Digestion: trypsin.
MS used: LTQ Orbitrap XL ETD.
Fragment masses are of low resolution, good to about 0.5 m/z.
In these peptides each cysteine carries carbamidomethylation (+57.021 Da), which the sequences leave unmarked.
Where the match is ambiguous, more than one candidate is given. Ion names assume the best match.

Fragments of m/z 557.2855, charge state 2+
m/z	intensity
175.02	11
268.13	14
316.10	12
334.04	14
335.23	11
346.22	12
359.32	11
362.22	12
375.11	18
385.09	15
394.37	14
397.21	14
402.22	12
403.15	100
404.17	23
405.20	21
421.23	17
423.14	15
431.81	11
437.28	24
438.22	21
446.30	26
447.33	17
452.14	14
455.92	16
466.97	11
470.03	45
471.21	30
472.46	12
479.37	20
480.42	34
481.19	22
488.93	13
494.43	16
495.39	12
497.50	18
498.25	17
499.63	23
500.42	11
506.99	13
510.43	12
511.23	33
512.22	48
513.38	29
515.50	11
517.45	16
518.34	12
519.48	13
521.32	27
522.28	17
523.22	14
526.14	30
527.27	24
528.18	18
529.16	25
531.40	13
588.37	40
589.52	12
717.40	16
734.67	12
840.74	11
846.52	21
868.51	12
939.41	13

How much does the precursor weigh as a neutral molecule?
Multiplying (m/z − 1.00728) by 2 gives a neutral mass of 1112.556 Da.

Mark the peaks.
175.02 is y1 | 268.13 is b2 | 359.32 is y3 | 397.21 is b3 | 446.30 is y4 | 498.25 is a4 | 517.45 is y5 | 526.14 is b4 | 588.37 is y6 | 589.52 is y6 M+1 | 717.40 is y7 | 846.52 is y8 | 868.51 is b8 | 939.41 is b9

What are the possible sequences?
[Gln->pyro-Glu]-QREEAASLAR - almost certain

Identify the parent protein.
Kinetoplast-associated protein (TCDM_03472, V5BT80), residues 71 to 80.

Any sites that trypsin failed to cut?
Yes, 1: after R2.

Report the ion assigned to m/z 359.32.
m/z: 359.32 | Ion: y3 | Description: the last 3 residues (LAR), charge 1+

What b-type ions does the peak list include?
b2, b3, b4, b8 and b9.